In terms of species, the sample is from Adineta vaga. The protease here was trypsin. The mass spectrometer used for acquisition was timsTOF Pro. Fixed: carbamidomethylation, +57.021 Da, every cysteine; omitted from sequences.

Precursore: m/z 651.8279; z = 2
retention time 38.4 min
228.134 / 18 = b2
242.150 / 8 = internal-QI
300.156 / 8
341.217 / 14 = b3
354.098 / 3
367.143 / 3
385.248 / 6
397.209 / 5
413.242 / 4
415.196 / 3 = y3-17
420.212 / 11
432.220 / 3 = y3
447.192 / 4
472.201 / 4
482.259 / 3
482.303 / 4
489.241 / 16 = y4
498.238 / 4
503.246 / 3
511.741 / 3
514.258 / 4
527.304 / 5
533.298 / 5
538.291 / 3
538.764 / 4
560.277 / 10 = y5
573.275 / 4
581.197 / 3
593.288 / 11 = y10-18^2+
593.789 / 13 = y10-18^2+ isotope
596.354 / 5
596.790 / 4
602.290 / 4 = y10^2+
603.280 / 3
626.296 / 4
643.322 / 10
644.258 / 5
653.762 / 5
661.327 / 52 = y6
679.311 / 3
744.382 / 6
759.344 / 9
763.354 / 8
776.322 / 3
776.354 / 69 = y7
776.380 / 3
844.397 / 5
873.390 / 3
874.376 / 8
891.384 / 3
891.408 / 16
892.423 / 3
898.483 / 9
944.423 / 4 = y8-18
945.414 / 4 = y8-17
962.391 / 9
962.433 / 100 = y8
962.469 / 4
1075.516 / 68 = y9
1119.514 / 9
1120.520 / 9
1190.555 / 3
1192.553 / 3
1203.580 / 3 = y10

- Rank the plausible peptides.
  #1 VQIWDTAGQER (0.99)
Probably mixed in: LADIQDDIGSEK/2 at m/z 652.33, with b3 = 300.156; b4 = 413.242; y4 = 420.212; y8 = 891.408; y10 = 1119.514; y11 = 1190.555